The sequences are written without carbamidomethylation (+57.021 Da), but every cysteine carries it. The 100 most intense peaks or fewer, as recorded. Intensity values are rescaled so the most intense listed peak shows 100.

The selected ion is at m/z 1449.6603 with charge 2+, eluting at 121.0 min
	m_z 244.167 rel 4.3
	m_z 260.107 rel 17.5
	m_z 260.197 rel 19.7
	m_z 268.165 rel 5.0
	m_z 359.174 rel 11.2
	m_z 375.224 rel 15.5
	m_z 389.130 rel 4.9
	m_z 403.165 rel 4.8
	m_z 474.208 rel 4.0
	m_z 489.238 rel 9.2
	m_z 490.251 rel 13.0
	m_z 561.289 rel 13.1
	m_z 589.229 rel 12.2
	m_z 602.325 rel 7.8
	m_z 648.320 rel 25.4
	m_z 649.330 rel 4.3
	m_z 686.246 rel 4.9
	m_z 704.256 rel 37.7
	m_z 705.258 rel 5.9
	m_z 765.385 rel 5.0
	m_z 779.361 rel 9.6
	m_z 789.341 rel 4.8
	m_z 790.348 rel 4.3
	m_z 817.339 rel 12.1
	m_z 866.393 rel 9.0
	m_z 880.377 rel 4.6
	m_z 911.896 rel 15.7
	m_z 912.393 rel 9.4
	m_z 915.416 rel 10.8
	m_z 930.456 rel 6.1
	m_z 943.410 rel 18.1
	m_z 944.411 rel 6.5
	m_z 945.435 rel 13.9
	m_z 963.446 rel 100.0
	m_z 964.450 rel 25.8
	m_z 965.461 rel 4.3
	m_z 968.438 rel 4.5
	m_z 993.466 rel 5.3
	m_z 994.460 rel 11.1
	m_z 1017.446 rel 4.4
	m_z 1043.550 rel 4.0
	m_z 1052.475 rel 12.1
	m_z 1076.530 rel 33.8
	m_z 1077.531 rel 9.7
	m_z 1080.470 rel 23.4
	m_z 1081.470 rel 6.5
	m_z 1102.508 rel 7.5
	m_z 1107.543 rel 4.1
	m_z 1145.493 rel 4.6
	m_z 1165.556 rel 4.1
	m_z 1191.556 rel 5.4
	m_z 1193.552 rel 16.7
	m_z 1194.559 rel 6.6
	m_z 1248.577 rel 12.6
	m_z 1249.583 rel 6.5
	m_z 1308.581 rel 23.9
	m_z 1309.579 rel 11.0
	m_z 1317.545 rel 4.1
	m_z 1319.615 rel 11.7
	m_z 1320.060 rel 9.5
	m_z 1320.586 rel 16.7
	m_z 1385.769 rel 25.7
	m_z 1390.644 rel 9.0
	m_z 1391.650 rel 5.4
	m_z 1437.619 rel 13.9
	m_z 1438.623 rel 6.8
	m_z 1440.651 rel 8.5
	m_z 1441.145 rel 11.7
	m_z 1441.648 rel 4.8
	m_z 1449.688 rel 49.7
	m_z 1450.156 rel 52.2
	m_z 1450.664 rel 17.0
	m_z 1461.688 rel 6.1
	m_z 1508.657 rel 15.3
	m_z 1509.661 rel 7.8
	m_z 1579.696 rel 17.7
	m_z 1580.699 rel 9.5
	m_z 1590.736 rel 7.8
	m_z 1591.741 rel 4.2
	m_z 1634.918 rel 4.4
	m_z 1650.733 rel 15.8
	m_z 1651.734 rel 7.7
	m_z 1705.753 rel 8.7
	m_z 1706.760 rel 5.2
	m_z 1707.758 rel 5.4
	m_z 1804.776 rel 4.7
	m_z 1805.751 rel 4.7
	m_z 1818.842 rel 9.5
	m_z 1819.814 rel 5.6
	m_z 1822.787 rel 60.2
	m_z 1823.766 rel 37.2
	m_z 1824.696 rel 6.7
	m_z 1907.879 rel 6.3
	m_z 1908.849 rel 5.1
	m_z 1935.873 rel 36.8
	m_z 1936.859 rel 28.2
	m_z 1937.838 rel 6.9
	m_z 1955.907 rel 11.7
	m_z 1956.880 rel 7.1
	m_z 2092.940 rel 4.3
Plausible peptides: {"VCVFGDQHHLDEAAAGDIPSMSADDLK": 0.99}
Mods: only the fixed ones
Theoretical neutral mass: 2897.2960 Da
Matched intensity: 68%
Bonds covered: 20 of 26
Observed mass: 2897.306 Da
Stretches of unproven order: V1-C2, F4-H8, L26-K27
Peak labels: 260.107 b2, 260.197 y2, 359.174 b3, 375.224 y3, 389.130 internal SADD, 403.165 internal PSMS, 490.251 y4, 561.289 y5, 589.229 internal PSMSAD, 648.320 y6, 649.330 y6 M+1, 779.361 y7, 866.393 y8, 911.896 b17++, 912.393 b17++ M+1, 915.416 a8, 943.410 b8, 944.411 b8 M+1, 945.435 y9-H2O, 963.446 y9, 964.450 y9 M+1, 965.461 y9 M+2, 968.438 b18++, 1052.475 a9, 1076.530 y10, 1077.531 y10 M+1, 1080.470 b9, 1081.470 b9 M+1, 1102.508 y21-NH3++, 1165.556 a10, 1191.556 y11, 1193.552 b10, 1194.559 b10 M+1, 1248.577 y12, 1249.583 y12 M+1, 1308.581 b11, 1309.579 b11 M+1, 1319.615 y13, 1320.060 b25++, 1390.644 y14, 1391.650 y14 M+1, 1437.619 b12, 1438.623 b12 M+1, 1440.651 precursor-H2O++, 1441.145 precursor-H2O++ M+1, 1441.648 precursor-H2O++ M+2, 1461.688 y15, 1508.657 b13, 1509.661 b13 M+1, 1579.696 b14, 1580.699 b14 M+1, 1590.736 y16, 1591.741 y16 M+1, 1650.733 b15, 1651.734 b15 M+1, 1705.753 y17, 1706.760 y17 M+1, 1707.758 y17 M+2, 1804.776 b17-H2O, 1805.751 b17-NH3, 1818.842 y18, 1822.787 b17, 1907.879 a18, 1935.873 b18, 1955.907 y19

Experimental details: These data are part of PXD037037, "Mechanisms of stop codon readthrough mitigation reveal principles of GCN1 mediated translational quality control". Organisms in this study: Caenorhabditis elegans and Homo sapiens. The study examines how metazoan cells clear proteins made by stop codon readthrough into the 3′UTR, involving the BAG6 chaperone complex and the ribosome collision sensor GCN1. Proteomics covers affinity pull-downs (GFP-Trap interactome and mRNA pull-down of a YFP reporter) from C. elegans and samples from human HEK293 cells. The proteins had been digested by trypsin. Measured on Q Exactive HF (HCD).